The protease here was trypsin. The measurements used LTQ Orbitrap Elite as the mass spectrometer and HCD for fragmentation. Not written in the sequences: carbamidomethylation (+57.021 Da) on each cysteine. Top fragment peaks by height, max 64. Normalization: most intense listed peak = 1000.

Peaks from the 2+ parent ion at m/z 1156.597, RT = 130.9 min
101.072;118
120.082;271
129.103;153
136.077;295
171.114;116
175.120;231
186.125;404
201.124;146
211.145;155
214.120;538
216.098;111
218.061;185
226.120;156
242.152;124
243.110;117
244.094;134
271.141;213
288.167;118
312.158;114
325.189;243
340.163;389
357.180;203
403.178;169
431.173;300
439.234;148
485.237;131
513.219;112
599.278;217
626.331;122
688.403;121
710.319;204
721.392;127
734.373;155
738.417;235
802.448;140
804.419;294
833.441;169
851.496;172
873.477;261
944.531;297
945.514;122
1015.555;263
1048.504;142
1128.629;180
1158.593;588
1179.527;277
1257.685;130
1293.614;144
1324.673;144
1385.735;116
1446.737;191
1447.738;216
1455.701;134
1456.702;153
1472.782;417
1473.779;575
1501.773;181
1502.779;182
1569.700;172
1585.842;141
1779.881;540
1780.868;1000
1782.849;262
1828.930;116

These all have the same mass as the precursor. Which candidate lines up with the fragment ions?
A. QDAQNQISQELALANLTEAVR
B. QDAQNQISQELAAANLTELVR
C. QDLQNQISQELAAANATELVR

Answer: C
Looking at matched b and y ions, we get 5 for A, 2 for B and 15 for C.

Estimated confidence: 0.99
Peak identities: 175.120 y1, 688.403 y6, 802.448 y7, 873.477 y8, 944.531 y9, 1015.555 y10, 1128.629 y11, 1257.685 y12, 1385.735 y13, 1472.782 y14, 1585.842 y15, 244.094 b2, 357.180 b3, 485.237 b4, 599.278 b5, 710.319 b6-NH3, 1779.881 b17-NH3, 101.072 a1, 216.098 a2, 214.120 AAA internal, 1473.779 y14 13C